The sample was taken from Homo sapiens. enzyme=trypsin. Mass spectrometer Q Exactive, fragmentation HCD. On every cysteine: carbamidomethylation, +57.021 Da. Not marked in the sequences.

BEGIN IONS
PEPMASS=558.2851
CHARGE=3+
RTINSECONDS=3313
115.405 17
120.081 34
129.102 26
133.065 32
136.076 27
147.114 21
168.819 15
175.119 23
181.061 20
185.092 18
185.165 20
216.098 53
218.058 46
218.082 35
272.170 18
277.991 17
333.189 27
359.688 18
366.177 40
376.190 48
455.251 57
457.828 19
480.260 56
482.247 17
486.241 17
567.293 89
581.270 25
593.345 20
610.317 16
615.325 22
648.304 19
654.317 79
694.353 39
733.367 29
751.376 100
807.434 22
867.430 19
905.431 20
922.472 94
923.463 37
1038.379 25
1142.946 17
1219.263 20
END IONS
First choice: SQLDHLLDPSSFTGR (confident)
Molecular formula: C72H113N21O25 | Theoretical neutral mass: 1671.8216 Da | Bond coverage: 11 of 14 | Protein match: Adenylosuccinate lyase (ADSL, P30566) | Species: Homo sapiens | Measured neutral mass: 1671.833 Da | Peptide ends: one end was not made by the enzyme | Order not fixed by the main ion series: S1-Q2, L3-D4, T13-G14
Assignments: 751.38 -> y7; 922.47 -> b8; 567.29 -> y5; 654.32 -> y6; 480.26 -> y4; 216.10 -> b2; 376.19 -> y7²⁺; 366.18 -> int(LDH); 694.35 -> b6; 120.08 -> Imm-F; 733.37 -> y7-H2O; 333.19 -> y3; 581.27 -> b5; 175.12 -> y1; 615.33 -> y11²⁺; 807.43 -> b7; 905.43 -> b8-NH3; 185.09 -> int(PS)